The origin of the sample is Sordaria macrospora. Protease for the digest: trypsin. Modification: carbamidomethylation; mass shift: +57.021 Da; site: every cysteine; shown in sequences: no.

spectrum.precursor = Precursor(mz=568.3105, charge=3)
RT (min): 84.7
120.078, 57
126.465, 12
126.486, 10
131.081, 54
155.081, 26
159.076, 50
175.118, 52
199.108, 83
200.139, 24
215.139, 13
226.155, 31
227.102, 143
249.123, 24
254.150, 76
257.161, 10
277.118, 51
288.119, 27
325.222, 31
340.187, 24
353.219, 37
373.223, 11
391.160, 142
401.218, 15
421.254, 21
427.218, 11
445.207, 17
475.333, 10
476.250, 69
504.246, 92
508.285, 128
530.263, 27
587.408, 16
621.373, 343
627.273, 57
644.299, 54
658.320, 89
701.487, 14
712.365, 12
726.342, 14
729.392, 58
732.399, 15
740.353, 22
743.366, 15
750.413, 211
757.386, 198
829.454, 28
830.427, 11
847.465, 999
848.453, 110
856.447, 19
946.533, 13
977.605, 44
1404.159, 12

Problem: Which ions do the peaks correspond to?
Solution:
ion	m/z
y1 +R	175.12
y3 +FV	421.25
y4 +S	508.29
y5 +L	621.37
y6 +E	750.41
y7 +P	847.47
y8 +V	946.53
b2 +FE	277.12
b3 +N	391.16
b4 +I	504.25
b6 +PG	658.32
b7 +V	757.39
b8 +V	856.45
y2-NH3	257.16
y6-H2O	732.40
y7-H2O	829.45
b7-NH3	740.35
a2	249.12
a4	476.25
a7	729.39
internal PG	155.08
internal PE-CO	199.11
internal PE	227.10
internal PGV	254.15
internal PEL	340.19
internal PGVV	353.22
internal PELS	427.22
imm(F)	120.08

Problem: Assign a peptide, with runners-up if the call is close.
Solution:
* FENIPGVVPELSFVR (confidence 99%)